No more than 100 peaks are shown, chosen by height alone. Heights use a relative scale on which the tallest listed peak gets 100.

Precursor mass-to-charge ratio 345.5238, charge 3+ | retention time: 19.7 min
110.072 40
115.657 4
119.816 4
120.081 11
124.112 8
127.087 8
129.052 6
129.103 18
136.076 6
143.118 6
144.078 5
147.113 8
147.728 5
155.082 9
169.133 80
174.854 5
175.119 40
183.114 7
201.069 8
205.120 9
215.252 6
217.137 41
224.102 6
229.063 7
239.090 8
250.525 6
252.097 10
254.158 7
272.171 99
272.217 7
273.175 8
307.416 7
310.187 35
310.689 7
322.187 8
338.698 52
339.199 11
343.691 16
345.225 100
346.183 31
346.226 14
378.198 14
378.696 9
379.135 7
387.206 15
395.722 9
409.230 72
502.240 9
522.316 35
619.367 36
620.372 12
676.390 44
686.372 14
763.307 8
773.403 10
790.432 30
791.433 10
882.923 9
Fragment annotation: y1 175.119, y2 272.171, y3 409.230, y3^2 205.120, y4 522.316, y5 619.367, y5^2 310.187, y6 676.390, y6^2 338.698, y7 790.432, y7^2 395.722, y7-NH3 773.403, y7-NH3^2 387.206, a2 217.137, internal GP-CO 127.087, internal GP 155.082, imm(H) 110.072, y2 M+1 273.175, y5^2 M+1 310.689, y6^2 M+1 339.199, y5 M+1 620.372, y7 M+1 791.433
Assignment: IMNGPLHPR
Confidence: 0.99
Modified residues: none; Chemical formula: C45H75N15O11S; Calculated monoisotopic mass: 1033.5491 Da; Intensity explained: 57%; Cleavages seen: 7 of 8; Neutral mass: 1033.550 Da; Order taken from the database: I1-M2

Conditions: The sample was obtained from Homo sapiens. Fragmentation was carried out by HCD.